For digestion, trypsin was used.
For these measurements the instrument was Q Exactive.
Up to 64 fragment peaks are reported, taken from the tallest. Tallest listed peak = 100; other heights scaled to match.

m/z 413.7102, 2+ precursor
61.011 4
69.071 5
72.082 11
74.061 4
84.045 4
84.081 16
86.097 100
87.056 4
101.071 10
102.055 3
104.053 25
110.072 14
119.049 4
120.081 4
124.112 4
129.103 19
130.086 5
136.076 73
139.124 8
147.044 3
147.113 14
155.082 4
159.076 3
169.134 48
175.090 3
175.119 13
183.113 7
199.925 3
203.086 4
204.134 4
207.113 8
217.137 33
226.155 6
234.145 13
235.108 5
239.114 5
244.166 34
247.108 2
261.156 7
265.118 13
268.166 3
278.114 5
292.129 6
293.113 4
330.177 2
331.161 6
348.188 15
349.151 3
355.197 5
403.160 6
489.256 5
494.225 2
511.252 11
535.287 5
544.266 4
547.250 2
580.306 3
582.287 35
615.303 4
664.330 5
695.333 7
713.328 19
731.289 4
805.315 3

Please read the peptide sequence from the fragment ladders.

Precursor neutral mass is 825.406 Da (m/z 413.7102, charge state 2+).

Reading from the C-terminal end, the y series starts at water plus a proton (19.018):
y1 147.113: +128.095 = K
y2 234.145: +87.032 = S
y3 348.188: +114.043 = N
y4 511.252: +163.064 = Y
y5 582.287: +71.035 = A
y6 713.328: +131.041 = M
End of the y ladder to MH+: 113.09 = L/I

The peptide comes out as IMAYNSK, calculated mass 825.405 Da. The steps do not tell L from I, so the letters chosen there are not shown by the ladders.

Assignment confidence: 0.99
Annotation: 147.113 (y1+) | 234.145 (y2+) | 348.188 (y3+) | 511.252 (y4+) | 582.287 (y5+) | 713.328 (y6+) | 129.103 (y1-H2O+) | 130.086 (y1-NH3+) | 330.177 (y3-H2O+) | 331.161 (y3-NH3+) | 494.225 (y4-NH3+) | 217.137 (a2+) | 175.090 (internal-MA-CO) | 203.086 (internal-MA) | 207.113 (internal-AY-CO) | 235.108 (internal-AY) | 278.114 (internal-YN) | 349.151 (internal-AYN) | 84.081 (Imm-K-NH3) | 86.097 (Imm-L/I) | 87.056 (Imm-N) | 104.053 (Imm-M) | 136.076 (Imm-Y)